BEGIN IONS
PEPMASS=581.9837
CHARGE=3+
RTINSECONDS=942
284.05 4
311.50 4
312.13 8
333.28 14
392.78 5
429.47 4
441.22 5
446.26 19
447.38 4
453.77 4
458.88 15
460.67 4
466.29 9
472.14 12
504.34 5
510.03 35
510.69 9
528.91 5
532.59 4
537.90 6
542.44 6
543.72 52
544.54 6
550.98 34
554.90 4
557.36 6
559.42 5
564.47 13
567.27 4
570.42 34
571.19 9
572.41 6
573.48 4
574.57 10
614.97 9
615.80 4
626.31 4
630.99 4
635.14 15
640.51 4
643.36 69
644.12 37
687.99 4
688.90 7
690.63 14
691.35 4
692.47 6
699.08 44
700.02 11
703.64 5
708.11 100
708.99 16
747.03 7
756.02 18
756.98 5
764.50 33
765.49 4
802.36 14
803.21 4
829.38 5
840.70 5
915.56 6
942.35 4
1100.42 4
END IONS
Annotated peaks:
m/z 708.11: y13^2+
m/z 643.36: y12^2+
m/z 543.72: y15^3+
m/z 699.08: y13-H2O^2+
m/z 510.03: y14^3+
m/z 550.98: y10^2+
m/z 764.50: y14^2+
m/z 446.26: y4
m/z 333.28: y3
m/z 802.36: y7
m/z 472.14: b9^2+ or y13^3+
m/z 574.57: y5
m/z 614.97: y11^2+
m/z 312.13: b3-H2O
m/z 915.56: y8
m/z 528.91: b10^2+
m/z 441.22: b4-H2O
m/z 829.38: b8
m/z 447.38: y4 13C
m/z 626.31: b6-H2O
m/z 942.35: b9
m/z 803.21: y7 13C
Best candidate: DTIEGKGKLNNQITGR (confident, 99%)
PTMs: none; Error: +1.0 ppm; Matched intensity: 59%; Species: Trichococcus patagoniensis; Residues the ladder does not order: G7-K8, T14-R16

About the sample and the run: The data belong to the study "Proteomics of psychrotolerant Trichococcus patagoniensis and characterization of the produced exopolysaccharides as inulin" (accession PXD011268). The sample was taken from Trichococcus patagoniensis. The study examines cold adaptation in the psychrotolerant bacterium Trichococcus patagoniensis, which grows best at 30 °C but can grow below 0 °C and produces exopolysaccharide in the cold. Proteomes of cells grown at 0 °C and 30 °C were compared in quadruplicate cultures. Each sample was split into 4 gel slices, and the exopolysaccharide was characterised. Sample details: strain: DSM 18806T; material: cells; treatment: growth at 30 °C; extract: French press lysate, in-gel tryptic digest; fraction: gel slice c. Protease used: trypsin. The fragmentation method was CID, and the measurements were made on LTQ Orbitrap. Fragment tolerance: 0.5 m/z.